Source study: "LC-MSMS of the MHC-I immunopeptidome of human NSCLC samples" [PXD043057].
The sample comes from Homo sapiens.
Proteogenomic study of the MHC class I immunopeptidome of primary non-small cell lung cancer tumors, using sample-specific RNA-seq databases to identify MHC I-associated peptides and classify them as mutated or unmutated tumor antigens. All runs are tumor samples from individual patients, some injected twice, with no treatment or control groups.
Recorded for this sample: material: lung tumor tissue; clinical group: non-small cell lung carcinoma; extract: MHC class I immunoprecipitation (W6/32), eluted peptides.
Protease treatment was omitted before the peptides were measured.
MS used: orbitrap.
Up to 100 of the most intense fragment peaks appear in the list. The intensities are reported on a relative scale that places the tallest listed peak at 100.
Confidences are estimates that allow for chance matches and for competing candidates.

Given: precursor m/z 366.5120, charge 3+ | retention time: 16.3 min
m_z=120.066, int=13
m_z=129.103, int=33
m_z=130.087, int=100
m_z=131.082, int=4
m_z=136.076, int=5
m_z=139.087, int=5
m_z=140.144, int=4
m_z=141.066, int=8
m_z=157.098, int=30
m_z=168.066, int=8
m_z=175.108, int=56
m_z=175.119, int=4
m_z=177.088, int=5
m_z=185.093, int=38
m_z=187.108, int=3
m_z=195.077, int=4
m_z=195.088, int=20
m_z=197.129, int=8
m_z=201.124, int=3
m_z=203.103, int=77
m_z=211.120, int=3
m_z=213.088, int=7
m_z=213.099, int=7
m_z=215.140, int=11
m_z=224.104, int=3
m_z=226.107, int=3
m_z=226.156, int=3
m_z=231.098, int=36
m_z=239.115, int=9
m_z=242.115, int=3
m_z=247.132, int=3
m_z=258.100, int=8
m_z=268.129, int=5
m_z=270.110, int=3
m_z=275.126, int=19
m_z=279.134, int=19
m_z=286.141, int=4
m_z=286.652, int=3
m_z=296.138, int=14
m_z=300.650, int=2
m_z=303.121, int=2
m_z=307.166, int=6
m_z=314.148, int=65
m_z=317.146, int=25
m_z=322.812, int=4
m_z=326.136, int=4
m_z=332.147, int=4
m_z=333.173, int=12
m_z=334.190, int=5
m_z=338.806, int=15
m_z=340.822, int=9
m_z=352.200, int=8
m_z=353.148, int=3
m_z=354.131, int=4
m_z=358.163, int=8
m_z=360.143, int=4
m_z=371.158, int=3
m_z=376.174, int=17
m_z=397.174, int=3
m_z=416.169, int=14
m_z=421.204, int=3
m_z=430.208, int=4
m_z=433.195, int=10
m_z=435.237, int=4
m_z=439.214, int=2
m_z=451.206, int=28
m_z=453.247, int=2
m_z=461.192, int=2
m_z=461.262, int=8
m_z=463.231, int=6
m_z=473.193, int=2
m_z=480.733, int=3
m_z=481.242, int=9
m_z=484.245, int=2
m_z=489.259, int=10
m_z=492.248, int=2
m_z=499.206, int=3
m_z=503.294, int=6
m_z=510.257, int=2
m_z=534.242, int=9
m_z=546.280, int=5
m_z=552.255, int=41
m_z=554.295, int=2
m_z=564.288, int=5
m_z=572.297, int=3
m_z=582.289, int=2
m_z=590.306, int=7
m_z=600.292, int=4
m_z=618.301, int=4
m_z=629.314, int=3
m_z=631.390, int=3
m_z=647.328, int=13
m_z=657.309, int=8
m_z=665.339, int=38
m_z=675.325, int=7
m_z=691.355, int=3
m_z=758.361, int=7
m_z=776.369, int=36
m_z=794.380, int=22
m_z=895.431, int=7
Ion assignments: y1+ +T 120.066; y2+ +G 177.088; y3+ +H 314.148; y4+ +H 451.206; y4++ 226.107; y5+ +T 552.255; y6+ +I 665.339; y6++ 333.173; y7+ +E 794.380; y8+ +T 895.431; b2+ +TT 203.103; b4+ +TE 433.195; b5+ +I 546.280; b6+ +T 647.328; y3-H2O+ 296.138; y5-H2O+ 534.242; y7-H2O+ 776.369; y8-H2O++ 439.214; b2-H2O+ 185.093; b3-H2O+ 286.141; b6-H2O+ 629.314; b9-H2O++ 480.733; a2+ 175.108; int HG 195.088; int IT-H2O 197.129; int TH-CO 211.120; int TE-H2O 213.088; int IT 215.140; int TE 231.098; int TH 239.115; int HH-CO 247.132; int HH 275.126; int TTE 332.147; int ITH-H2O 334.190; int ITH 352.200; int THH-H2O 358.163; int THH 376.174; int EITH 481.242; int ITHH 489.259
Putative peptide: TTTEITHHGT
Posterior probability: 0.99
Formula: C45H72N14O18
Error: -0.7 ppm
Intensity explained: 60%
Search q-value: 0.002
Organism: Homo sapiens